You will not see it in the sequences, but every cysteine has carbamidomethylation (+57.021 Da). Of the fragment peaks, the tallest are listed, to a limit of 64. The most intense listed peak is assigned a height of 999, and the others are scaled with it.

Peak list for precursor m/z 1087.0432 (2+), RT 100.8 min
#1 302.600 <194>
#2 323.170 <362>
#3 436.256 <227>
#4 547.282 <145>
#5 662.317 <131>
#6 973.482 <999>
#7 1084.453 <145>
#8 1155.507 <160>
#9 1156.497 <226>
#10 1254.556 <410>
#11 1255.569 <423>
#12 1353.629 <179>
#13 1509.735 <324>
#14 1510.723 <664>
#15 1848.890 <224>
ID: DLPPQIGVVVAYSGDDAETAR, strong, 90%
Formula: C94H149N25O34
Theoretical neutral mass: 2172.0699 Da
Precursor mass error: +0.9 ppm
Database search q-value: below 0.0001
From protein: Translation elongation factor Ts (tsf, A0ACD4B1G6)
Order not fixed by the main ion series: D1-I6, G7-V8, Y12-D15, A17-R21
Labelled peaks: 323.17 int. PPQ, 436.26 int. LPPQ, 547.28 y5+, 662.32 y6+, 1084.45 y10+, 1155.51 y11+, 1254.56 y12+, 1255.57 y12+ 13C, 1353.63 y13+, 1509.74 y15+

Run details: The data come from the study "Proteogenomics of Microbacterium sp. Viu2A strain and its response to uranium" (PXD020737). Sample: Microbacterium sp. Sample conditions: strain: Viu2A. The digestion used trypsin. These spectra were measured on Q Exactive HF.